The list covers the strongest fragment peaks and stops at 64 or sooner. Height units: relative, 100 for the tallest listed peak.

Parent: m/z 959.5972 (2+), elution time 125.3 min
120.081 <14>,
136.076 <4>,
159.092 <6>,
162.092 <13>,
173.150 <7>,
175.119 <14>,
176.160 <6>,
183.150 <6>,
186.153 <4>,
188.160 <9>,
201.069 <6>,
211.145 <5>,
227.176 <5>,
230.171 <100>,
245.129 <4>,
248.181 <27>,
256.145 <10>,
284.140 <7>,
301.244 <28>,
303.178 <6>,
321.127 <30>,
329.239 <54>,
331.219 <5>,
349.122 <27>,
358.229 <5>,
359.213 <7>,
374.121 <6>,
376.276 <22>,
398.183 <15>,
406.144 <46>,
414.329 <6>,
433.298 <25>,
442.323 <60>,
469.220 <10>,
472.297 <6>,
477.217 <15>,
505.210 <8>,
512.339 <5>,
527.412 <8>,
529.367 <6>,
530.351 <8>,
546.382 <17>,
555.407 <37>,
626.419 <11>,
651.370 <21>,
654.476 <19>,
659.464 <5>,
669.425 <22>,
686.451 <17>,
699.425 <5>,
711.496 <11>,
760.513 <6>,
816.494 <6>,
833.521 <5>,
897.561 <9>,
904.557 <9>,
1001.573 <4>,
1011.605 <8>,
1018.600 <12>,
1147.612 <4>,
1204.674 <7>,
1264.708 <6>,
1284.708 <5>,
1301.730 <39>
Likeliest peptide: [+229.1629]-VLLVGADNFTLLGK[+229.1629] (confidence 99%)
Modifications: a TMT 6/10/11-plex tag on the N-terminus and a TMT 6/10/11-plex tag on K14; Calculated mass: 1917.1705 Da; Explained intensity: 46%; Backbone bonds with an ion: 12 of 13; Protein: Large ribosomal subunit protein bL21m (Mrpl21, Q9D1N9); Protein positions: 137-150; Observed mass: 1917.180 Da; Residues whose order the peaks leave open: A6-D7
Marked peaks: y1 376.276 | y2 433.298 | y3 546.382 | y4 659.464 | y5 760.513 | y10 1264.708 | b1 329.239 | b2 442.323 | b3 555.407 | b4 654.476 | b5 711.496 | b7 897.561 | b8 1011.605 | a1 301.244 | a2 414.329 | a3 527.412 | F immonium 120.081 | intact tag 230.171

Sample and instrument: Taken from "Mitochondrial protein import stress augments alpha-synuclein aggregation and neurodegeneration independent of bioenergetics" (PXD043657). Biological source: Mus musculus. Conditions of this sample: material: spinal cord, Triton X-100 insoluble fraction; extract: 0.5% Triton X-100 insoluble fraction. Cleaved with trypsin. Acquisition instrument: Orbitrap Fusion Lumos.